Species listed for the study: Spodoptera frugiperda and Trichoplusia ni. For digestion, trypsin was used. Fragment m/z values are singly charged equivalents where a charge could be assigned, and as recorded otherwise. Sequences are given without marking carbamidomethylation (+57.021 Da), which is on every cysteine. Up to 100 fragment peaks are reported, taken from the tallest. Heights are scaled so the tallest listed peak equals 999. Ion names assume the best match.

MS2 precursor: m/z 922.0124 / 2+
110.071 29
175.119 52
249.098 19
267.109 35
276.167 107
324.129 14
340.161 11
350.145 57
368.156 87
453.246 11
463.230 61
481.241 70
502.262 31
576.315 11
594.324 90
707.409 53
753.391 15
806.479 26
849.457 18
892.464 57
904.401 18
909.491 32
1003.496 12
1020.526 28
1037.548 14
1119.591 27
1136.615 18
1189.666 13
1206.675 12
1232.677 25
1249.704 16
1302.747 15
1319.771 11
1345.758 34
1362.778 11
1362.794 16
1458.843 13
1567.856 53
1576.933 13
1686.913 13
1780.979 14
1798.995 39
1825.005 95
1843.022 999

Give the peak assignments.
175.119 is y1 +R; 276.167 is y2 +T; 502.262 is y4 +PE; 909.491 is y8; 1037.548 is y9 +Q; 1136.615 is y10 +V; 1249.704 is y11 +L; 1362.778 is y12 +L; 267.109 is b2 +[Acetyl]-SH; 368.156 is b3 +T; 481.241 is b4 +I; 594.324 is b5 +L; 707.409 is b6 +L; 806.479 is b7 +V; 1567.856 is b14; 892.464 is y8-NH3; 1020.526 is y9-NH3; 1119.591 is y10-NH3; 1232.677 is y11-NH3; 1345.758 is y12-NH3; 1458.843 is y13-NH3; 249.098 is b2-H2O; 350.145 is b3-H2O; 463.230 is b4-H2O; 576.315 is b5-H2O; 340.161 is a3; 453.246 is a4; 1843.022 is prec; 110.071 is imm(H)

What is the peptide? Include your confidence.
[Acetyl]-SHTILLVQPGPRPETR, probability 99%

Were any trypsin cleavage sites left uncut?
Missed cleavages: none.

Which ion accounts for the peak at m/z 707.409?
mz=707.409; ion=b6; description=the first 6 residues (SHTILL), charge 1+

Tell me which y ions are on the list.
y1, y2, y4, y8, y9, y10, y11 and y12.